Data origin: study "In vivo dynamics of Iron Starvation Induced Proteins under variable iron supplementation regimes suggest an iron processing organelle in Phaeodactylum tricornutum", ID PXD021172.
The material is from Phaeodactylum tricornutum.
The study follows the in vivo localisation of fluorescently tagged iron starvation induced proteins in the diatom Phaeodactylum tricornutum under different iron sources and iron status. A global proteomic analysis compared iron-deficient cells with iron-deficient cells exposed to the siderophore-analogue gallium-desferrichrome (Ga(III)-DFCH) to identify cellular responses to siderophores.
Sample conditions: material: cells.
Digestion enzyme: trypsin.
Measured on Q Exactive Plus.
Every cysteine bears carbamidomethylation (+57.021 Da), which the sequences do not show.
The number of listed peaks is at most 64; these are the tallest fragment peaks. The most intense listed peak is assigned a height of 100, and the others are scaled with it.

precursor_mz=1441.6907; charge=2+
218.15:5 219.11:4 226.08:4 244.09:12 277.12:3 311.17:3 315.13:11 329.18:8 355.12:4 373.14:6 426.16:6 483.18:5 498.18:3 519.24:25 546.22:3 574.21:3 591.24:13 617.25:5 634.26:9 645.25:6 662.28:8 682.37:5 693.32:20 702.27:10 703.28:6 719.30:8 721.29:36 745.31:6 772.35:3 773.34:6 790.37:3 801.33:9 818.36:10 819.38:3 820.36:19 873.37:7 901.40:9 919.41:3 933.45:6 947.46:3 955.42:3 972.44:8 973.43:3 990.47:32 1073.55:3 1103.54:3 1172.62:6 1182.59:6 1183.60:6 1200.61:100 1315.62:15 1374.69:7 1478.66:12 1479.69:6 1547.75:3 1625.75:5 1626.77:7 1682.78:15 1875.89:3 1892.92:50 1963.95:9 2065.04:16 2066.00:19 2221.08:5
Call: AFENEAGVTAPLGFYDPLGLVSDGDEAK
ID confidence: 0.99
Could also be: none
PTMs: none
Chemical formula: C129H192N30O45
Precursor error: +0.4 ppm
Organism: Phaeodactylum tricornutum
Measured neutral mass: 2881.367 Da
Order taken from the database: A1-F2, E3-E5, A10-G13, G24-E26, A27-K28
Peak annotations: 218.15 [y2]; 219.11 [b2]; 226.08 [internal-EN-H2O]; 244.09 [internal-EN]; 277.12 [internal-FE]; 315.13 [internal-NEA]; 329.18 [y3-H2O]; 355.12 [internal-ENE-H2O]; 373.14 [internal-ENE]; 483.18 [internal-GFYD]; 519.24 [y5]; 574.21 [b5-NH3]; 591.24 [b5]; 634.26 [y6]; 645.25 [b6-NH3]; 662.28 [b6]; 693.32 [internal-PLGFYD]; 702.27 [b7-NH3]; 703.28 [y7-H2O]; 719.30 [b7]; 721.29 [y7]; 790.37 [a8]; 801.33 [b8-NH3]; 818.36 [b8]; 820.36 [y8]; 901.40 [b9-H2O]; 919.41 [b9]; 933.45 [y9]; 972.44 [b10-H2O]; 973.43 [b10-NH3]; 990.47 [y10]; 1103.54 [y11]; 1182.59 [b12-H2O]; 1183.60 [y12-NH3]; 1315.62 [y13]; 1478.66 [y14]; 1625.75 [y15]; 1626.77 [y15 iso1]; 1682.78 [b16]; 1875.89 [b18-NH3]; 1892.92 [b18]; 1963.95 [y19]; 2221.08 [y22]